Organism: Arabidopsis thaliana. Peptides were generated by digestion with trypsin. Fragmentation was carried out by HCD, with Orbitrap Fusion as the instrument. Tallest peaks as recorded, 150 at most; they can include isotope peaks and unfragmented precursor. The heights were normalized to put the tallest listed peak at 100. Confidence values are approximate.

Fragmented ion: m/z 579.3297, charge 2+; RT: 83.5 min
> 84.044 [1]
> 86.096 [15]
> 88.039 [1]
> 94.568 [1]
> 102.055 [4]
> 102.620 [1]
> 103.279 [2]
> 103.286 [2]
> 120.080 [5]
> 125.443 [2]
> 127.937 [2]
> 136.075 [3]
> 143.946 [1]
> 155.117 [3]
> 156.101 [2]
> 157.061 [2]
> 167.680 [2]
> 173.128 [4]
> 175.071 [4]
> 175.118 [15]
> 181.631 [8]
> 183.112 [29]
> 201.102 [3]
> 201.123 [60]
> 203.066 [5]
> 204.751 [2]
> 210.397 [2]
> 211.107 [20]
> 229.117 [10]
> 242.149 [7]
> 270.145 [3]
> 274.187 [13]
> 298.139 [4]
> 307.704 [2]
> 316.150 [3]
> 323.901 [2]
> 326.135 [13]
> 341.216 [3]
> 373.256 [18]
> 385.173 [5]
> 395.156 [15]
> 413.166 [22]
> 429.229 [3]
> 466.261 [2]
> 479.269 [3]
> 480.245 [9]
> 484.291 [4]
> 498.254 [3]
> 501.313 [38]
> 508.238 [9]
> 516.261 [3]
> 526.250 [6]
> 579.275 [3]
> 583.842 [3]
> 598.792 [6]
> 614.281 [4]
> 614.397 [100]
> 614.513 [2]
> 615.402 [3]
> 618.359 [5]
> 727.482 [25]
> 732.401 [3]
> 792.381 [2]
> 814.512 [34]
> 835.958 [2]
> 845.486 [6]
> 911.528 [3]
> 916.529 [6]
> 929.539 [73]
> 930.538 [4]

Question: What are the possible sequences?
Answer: EVDSILQVVR
ID confidence: very strong
Not ruled out: none close

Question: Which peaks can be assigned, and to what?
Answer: {"84.044": "immonium E-H2O", "86.096": "immonium L/I", "88.039": "immonium D", "102.055": "a1+", "175.071": "internal DS-CO", "175.118": "y1+", "201.123": "a2+", "203.066": "internal DS", "211.107": "b2-H2O+", "229.117": "b2+", "242.149": "internal LQ", "274.187": "y2+", "307.704": "y5++", "316.150": "a3+", "326.135": "b3-H2O+", "341.216": "internal LQV", "373.256": "y3+", "413.166": "b4-H2O+", "484.291": "y4-NH3+", "501.313": "y4+", "526.250": "b5-H2O+", "614.397": "y5+", "615.402": "y5+ isotope", "727.482": "y6+", "814.512": "y7+", "911.528": "y8-H2O+", "929.539": "y8+", "930.538": "y8+ isotope"}